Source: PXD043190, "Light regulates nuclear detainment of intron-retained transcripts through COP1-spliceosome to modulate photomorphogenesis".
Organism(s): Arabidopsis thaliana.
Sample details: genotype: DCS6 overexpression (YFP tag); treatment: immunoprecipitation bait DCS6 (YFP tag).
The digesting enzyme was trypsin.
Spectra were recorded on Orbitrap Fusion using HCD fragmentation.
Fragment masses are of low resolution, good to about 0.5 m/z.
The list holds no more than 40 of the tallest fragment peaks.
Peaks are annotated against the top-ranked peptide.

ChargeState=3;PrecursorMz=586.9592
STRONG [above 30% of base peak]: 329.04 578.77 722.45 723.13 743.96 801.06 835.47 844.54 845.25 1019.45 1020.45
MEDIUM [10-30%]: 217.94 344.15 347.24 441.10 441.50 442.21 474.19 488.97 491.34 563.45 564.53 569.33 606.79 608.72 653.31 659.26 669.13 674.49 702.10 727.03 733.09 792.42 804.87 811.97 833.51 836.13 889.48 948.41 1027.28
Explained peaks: 801.06 is y14(2+); 722.45 is y6; 835.47 is y7; 1019.45 is y9; 743.96 is y13(2+); 844.54 is y15(2+); 578.77 is y10(2+); 1020.45 is y9 M+1; 347.24 is y3; 442.21 is y4-H2O; 563.45 is y15(3+); 217.94 is y2; 948.41 is y8
Candidates:
  ASNDQSHAILDFIEAK (0.99)
Molecular formula: C76H119N21O27; Calculated mass: 1757.8584 Da; Matched intensity: 46%; Bond coverage: 10 of 15; Precursor neutral mass: 1757.856 Da; Order taken from the database: D4-S6, D11-I13, A15-K16